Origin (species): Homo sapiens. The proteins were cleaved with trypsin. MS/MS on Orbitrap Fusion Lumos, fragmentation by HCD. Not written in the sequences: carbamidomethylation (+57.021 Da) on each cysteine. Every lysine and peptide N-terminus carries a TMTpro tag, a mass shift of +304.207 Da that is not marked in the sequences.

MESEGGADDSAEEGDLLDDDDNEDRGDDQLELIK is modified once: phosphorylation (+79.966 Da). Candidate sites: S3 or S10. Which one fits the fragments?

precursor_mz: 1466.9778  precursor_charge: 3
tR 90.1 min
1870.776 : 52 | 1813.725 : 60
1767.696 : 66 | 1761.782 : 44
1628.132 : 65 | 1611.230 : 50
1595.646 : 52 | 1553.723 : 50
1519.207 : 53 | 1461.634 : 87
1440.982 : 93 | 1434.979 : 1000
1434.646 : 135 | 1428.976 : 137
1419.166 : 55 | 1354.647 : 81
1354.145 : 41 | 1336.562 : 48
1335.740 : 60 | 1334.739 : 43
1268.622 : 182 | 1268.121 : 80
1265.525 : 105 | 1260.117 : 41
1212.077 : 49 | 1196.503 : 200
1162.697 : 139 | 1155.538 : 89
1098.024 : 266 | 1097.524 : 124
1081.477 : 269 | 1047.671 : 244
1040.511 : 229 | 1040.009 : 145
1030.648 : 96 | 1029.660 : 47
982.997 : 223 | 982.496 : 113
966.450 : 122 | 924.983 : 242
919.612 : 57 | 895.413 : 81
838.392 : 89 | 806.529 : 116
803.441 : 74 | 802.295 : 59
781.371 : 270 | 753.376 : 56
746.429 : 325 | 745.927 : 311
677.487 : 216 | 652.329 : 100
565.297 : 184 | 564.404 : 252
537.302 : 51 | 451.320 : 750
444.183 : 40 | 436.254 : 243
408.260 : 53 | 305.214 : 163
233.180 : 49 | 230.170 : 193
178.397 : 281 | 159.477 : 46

Compatible with b(4)+ at 781.371, b(8)+ at 1081.477 and b(9)+ at 1196.503: S10. Not compatible: S3. The site is S10, that is, MESEGGADDS[+79.9663]AEEGDLLDDDDNEDRGDDQLELIK.

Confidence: 99%
Ion assignments: 451.320 = y(1)+ | 564.404 = y(2)+ | 677.487 = y(3)+ | 806.529 = y(4)+ | 919.612 = y(5)+ | 1047.671 = y(6)+ | 1162.697 = y(7)+ | 1334.739 = y(9)+ | 745.927 = y(10)++ | 803.441 = y(11)++ | 924.983 = y(13)++ | 982.496 = y(14)++ | 1040.009 = y(15)++ | 1097.524 = y(16)++ | 1268.121 = y(19)++ | 1354.145 = y(21)++ | 436.254 = b(1)+ | 565.297 = b(2)+ | 652.329 = b(3)+ | 781.371 = b(4)+ | 838.392 = b(5)+ | 895.413 = b(6)+ | 966.450 = b(7)+ | 1081.477 = b(8)+ | 1196.503 = b(9)+ | 1029.660 = y(6)-H2O+ | 1030.648 = y(6)-NH3+ | 1265.525 = b(10)-H3PO4+ | 1336.562 = b(11)-H3PO4+ | 408.260 = a(1)+ | 537.302 = a(2)+ | 753.376 = a(4)+ | 444.183 = internal DRGD | 305.214 = whole tag | 746.429 = y(10)++ iso1 | 982.997 = y(14)++ iso1 | 1040.511 = y(15)++ iso1 | 1098.024 = y(16)++ iso1 | 1268.622 = y(19)++ iso1 | 1335.740 = y(9)+ iso1 | 1354.647 = y(21)++ iso1